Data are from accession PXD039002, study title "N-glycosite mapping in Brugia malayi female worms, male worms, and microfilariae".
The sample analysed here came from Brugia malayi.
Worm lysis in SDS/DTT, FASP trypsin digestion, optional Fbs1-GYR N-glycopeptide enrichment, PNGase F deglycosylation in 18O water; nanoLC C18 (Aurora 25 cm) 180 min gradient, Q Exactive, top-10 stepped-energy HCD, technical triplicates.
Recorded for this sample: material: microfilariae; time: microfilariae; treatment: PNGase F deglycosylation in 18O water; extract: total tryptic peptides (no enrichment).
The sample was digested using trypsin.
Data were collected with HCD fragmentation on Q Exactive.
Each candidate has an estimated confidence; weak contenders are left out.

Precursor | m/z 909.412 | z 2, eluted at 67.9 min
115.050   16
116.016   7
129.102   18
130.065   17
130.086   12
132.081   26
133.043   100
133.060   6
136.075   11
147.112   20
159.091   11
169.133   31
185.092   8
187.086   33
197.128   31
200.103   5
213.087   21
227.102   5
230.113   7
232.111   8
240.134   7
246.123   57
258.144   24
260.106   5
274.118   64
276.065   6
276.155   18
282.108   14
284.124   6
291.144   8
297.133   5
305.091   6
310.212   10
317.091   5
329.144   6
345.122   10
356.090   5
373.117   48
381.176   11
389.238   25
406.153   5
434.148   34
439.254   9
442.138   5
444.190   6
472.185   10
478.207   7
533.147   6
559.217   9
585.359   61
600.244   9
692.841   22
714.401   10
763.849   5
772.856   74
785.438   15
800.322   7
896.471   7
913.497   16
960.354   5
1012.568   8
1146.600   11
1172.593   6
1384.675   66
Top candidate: SWC[Carbamidomethyl]PDC[Carbamidomethyl]VQAEPVIEK
Est. probability: 99%
Alternative assignments: -
Modified residues: carbamidomethylation on C3 and carbamidomethylation on C6; Share of listed intensity explained: 78%; Neutral mass: 1816.809 Da
Labelled peaks: 129.10 [y1-H2O+], 130.09 [y1-NH3+], 133.04 [C(cam) immonium], 147.11 [y1+], 159.09 [W immonium], 169.13 [int(PV-CO)], 185.09 [int(PD-CO)], 197.13 [int(PV)], 200.10 [int(QA)], 213.09 [int(PD)], 227.10 [int(EP)], 232.11 [int(C[Carbamidomethyl]V-CO)], 246.12 [a2+], 258.14 [y2-H2O+], 260.11 [int(C[Carbamidomethyl]V)], 274.12 [b2+], 276.07 [int(DC[Carbamidomethyl])], 276.16 [y2+], 310.21 [int(PVI)], 329.14 [int(QAE)], 373.12 [int(C[Carbamidomethyl]PD)], 389.24 [y3+], 406.15 [a3+], 434.15 [b3+], 439.25 [int(EPVI)], 472.19 [int(PDC[Carbamidomethyl]V)], 533.15 [int(C[Carbamidomethyl]PDC[Carbamidomethyl])], 585.36 [y5+], 600.24 [int(PDC[Carbamidomethyl]VQ)], 692.84 [y12++], 714.40 [y6+], 763.85 [y13-H2O++], 772.86 [y13++], 785.44 [y7+], 896.47 [y8-NH3+], 913.50 [y8+], 1012.57 [y9+], 1172.59 [y10+], 1384.68 [y12+]